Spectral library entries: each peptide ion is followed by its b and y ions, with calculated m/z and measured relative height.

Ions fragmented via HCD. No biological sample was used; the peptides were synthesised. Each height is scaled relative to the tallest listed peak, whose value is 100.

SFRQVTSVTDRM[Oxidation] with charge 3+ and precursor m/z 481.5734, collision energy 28
(235.108 4) [b2] (260.137 5) [b4^2] (269.618 13) [y4^2] (309.672 5) [b5^2] (319.152 5) [y5^2]
(322.154 7) [y2] (360.195 22) [b6^2] (391.209 4) [b3] (403.711 6) [b7^2] (437.181 20) [y3]
(503.769 3) [b9^2] (519.267 20) [b4] (538.229 100) [y4] (604.806 7) [y10^2] (618.336 26) [b5]
(637.297 25) [y5] (639.333 2) [b11^2] (719.383 15) [b6] (724.329 49) [y6] (806.416 24) [b7]
(825.377 12) [y7] (905.484 5) [b8]

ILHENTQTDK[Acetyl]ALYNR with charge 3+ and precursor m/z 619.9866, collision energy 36
(175.119 21) [y1] (227.175 2) [b2] (289.162 16) [y2] (354.687 6) [b6^2] (364.234 24) [b3]
(403.730 3) [y6^2] (452.225 73) [y3] (493.277 18) [b4] (565.309 82) [y4] (607.320 16) [b5]
(636.346 100) [y5] (647.325 2) [b11^2] (708.367 15) [b6] (806.452 44) [y6] (836.426 10) [b7]
(921.479 28) [y7] (937.474 3) [b8] (1022.527 19) [y8] (1052.501 16) [b9] (1222.606 2) [b10]
(1293.643 2) [b11]

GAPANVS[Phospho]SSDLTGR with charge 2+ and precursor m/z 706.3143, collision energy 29
(129.066 2) [b2] (175.119 2) [y1] (226.119 8) [b3] (232.140 6) [y2] (297.156 5) [b4]
(333.188 6) [y3] (411.199 3) [b5] (446.272 7) [y4] (510.267 4) [b6] (561.299 3) [y5]
(642.285 100) [y12^2] (648.331 12) [y6] (677.804 2) [y13^2] (735.363 13) [y7] (902.362 25) [y8]
(1001.430 5) [y9] (1115.473 10) [y10]

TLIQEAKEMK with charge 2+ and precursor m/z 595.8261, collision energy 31
(147.113 31) [y1] (215.139 100) [b2] (278.153 26) [y2] (328.223 6) [b3] (432.218 10) [y7^2]
(488.760 89) [y8^2] (535.291 19) [y4] (545.302 10) [y9^2] (606.328 22) [y5] (735.371 57) [y6]
(863.429 91) [y7] (913.499 21) [b8] (976.513 85) [y8]

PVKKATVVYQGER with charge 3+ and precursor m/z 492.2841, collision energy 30
(175.119 12) [y1] (181.095 3) [y3^2] (197.128 13) [b2] (245.124 2) [y4^2] (304.162 2) [y2]
(313.205 3) [b6^2] (325.223 3) [b3] (326.656 11) [y5^2] (361.183 40) [y3] (362.739 31) [b7^2]
(376.190 3) [y6^2] (412.274 30) [b8^2] (453.318 2) [b4] (489.242 57) [y4] (493.805 11) [b9^2]
(524.355 3) [b5] (557.835 3) [b10^2] (575.814 5) [y10^2] (625.403 6) [b6] (639.862 18) [y11^2]
(652.305 100) [y5] (724.472 15) [b7] (751.373 33) [y6] (823.540 9) [b8] (850.442 4) [y7]
(951.489 1) [y8] (986.603 2) [b9] (1022.527 3) [y9]

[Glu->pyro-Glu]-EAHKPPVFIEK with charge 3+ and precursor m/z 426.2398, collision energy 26
(147.113 79) [y1] (183.076 5) [b2] (224.619 2) [b4^2] (268.658 9) [y4^2] (273.145 20) [b5^2]
(276.155 33) [y2] (320.135 37) [b3] (321.672 12) [b6^2] (366.718 8) [y6^2] (371.206 71) [b7^2]
(389.239 31) [y3] (415.245 42) [y7^2] (444.740 50) [b8^2] (448.230 37) [b4] (479.292 31) [y8^2]
(501.282 43) [b9^2] (536.308 100) [y4] (545.283 21) [b5] (547.821 4) [y9^2] (565.803 49) [b10^2]
(635.376 16) [y5] (732.429 13) [y6] (741.404 15) [b7] (829.482 10) [y7] (888.473 19) [b8]
(1001.557 3) [b9]